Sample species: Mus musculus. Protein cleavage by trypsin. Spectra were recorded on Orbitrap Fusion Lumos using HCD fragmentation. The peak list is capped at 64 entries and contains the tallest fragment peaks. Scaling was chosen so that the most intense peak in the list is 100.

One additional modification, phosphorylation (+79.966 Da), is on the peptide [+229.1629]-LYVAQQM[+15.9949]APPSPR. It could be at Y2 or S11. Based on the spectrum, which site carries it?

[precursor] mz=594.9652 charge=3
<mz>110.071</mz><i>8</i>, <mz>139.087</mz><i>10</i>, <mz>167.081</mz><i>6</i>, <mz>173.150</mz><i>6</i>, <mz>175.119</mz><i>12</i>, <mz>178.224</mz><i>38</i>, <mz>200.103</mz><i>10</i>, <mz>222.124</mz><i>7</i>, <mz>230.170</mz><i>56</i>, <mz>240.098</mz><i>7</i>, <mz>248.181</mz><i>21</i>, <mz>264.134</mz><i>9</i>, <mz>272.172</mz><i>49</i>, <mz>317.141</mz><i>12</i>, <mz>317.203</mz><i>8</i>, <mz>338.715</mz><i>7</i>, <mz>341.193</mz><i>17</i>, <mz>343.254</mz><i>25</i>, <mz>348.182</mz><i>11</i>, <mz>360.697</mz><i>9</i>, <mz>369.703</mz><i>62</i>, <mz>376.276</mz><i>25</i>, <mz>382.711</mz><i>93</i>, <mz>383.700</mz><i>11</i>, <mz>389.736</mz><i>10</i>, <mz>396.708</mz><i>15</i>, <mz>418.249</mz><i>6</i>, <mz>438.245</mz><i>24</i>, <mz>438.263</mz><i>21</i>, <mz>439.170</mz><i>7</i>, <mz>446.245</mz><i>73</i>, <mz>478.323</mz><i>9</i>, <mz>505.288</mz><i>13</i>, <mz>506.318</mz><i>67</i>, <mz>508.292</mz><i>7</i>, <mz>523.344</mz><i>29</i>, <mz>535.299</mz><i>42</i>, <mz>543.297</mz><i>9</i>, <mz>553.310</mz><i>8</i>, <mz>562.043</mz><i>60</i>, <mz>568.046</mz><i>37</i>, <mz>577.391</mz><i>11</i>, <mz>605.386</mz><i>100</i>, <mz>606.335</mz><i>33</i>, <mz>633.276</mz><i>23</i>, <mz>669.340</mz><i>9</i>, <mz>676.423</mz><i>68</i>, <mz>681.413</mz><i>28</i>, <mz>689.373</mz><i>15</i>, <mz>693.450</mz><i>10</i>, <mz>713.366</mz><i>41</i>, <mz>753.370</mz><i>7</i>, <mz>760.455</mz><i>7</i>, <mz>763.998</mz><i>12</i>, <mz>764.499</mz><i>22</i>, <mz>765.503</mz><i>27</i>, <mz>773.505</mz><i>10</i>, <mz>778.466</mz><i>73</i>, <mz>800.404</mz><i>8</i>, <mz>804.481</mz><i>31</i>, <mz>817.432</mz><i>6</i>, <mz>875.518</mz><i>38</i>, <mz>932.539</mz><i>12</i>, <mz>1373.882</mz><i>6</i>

Agreement with b2 at 506.318, b3 at 605.386 and b4 at 676.423 is found for S11 but not for Y2. The answer is S11, corresponding to [+229.1629]-LYVAQQM[+15.9949]APPS[+79.9663]PR.

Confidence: very strong
What each peak is:
m/z 175.119: y1
m/z 272.172: y2
m/z 439.170: y3
m/z 633.276: y5
m/z 317.141: y5++
m/z 343.254: b1
m/z 506.318: b2
m/z 605.386: b3
m/z 676.423: b4
m/z 804.481: b5
m/z 932.539: b6
m/z 341.193: y3-H3PO4
m/z 438.245: y4-H3PO4
m/z 535.299: y5-H3PO4
m/z 606.335: y6-H3PO4
m/z 753.370: y7-H3PO4
m/z 478.323: a2
m/z 577.391: a3
m/z 230.170: intact tag